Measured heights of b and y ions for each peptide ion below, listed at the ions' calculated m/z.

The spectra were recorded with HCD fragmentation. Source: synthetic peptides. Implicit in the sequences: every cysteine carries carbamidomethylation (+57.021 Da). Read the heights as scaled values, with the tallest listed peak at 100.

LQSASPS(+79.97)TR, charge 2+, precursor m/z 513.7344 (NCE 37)
175.119 28 y1
242.150 100 b2
270.613 7 y4++
276.167 44 y2
314.129 4 y5++
329.182 15 b3
443.165 5 y3
540.218 10 y4
627.250 9 y5
698.287 6 y6
785.319 38 y7

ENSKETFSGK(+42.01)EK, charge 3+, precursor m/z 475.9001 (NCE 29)
147.113 4 y1
252.145 1 y4++
276.155 10 y2
295.661 13 y5++
369.195 1 y6++
446.261 10 y3
503.282 48 y4
548.288 4 y9++
590.314 100 y5
591.804 8 y10++
648.825 4 y11++
689.310 6 b6
737.383 14 y6
838.430 5 y7
967.473 6 y8

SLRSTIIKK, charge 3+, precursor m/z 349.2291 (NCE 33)
147.113 100 y1
179.116 6 b3++
194.650 7 y3++
201.123 14 b2
275.208 95 y2
345.231 3 y6++
357.224 33 b3
386.240 3 b7++
388.292 55 y3
423.282 3 y7++
444.257 21 b4
479.824 8 y8++
501.376 10 y4
545.304 97 b5
658.388 19 b6
689.456 4 y6
771.472 3 b7

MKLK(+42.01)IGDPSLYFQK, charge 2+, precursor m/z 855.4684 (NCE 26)
147.113 27 y1
260.143 24 b2
275.171 11 y2
373.227 27 b3
422.240 30 y3
543.332 46 b4
585.303 22 y4
656.416 40 b5
725.901 9 y12++
828.465 55 b7
882.472 100 y7
997.499 7 y8
1054.520 91 y9
1167.604 52 y10
1288.697 19 b11
1337.710 23 y11
1435.765 6 b12
1450.794 10 y12

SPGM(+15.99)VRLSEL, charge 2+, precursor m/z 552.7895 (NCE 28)
132.102 11 y1
185.092 17 b2
242.114 8 b3
261.145 4 y2
322.663 1 b6++
348.177 3 y3
379.205 3 b7++
389.149 8 b4
422.721 4 b8++
460.747 3 y8++
461.261 2 y4
487.242 33 b9++
488.217 4 b5
509.273 100 y9++
617.362 17 y5
644.318 6 b6
716.430 21 y6
757.403 7 b7
844.435 12 b8
863.466 14 y7
920.487 58 y8
973.477 15 b9
1017.540 4 y9

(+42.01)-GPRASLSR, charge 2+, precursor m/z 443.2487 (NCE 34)
175.119 100 y1
197.092 8 b2
256.135 4 b5++
262.151 12 y2
353.193 16 b3
356.193 4 b7++
375.235 10 y3
393.733 9 y7++
424.230 6 b4
462.267 43 y4
511.262 29 b5
533.304 83 y5
624.346 40 b6
711.378 28 b7

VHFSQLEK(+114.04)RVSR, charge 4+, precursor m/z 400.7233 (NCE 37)
175.119 27 y1
237.135 100 b2
259.164 6 y4++
262.151 16 y2
361.219 21 y3
377.219 1 y8+++
380.233 37 y5++
384.203 45 b3
444.754 50 y6++
471.235 13 b4
501.296 44 y7++
565.325 5 y8++
599.294 5 b5
608.841 16 y9++
682.376 6 y10++

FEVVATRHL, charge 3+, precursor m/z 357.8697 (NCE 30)
132.102 12 y1
263.658 3 y4++
269.161 10 y2
277.118 14 b2
299.177 10 y5++
348.711 21 y6++
376.187 2 b3
398.245 3 y7++
425.262 6 y3
526.310 27 y4
597.347 100 y5
696.415 49 y6

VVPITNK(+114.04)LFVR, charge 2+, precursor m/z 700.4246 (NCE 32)
175.119 10 y1
199.144 9 b2
274.187 4 y2
421.256 8 y3
496.288 4 y7++
534.340 9 y4
552.830 4 y8++
601.356 100 y9++
776.478 6 y5
890.521 16 y6
991.568 67 y7
1104.652 11 y8
1201.705 44 y9

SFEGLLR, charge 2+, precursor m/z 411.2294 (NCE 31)
175.119 21 y1
235.108 17 b2
288.203 7 y2
401.287 3 y3
458.309 56 y4
587.351 100 y5
734.420 4 y6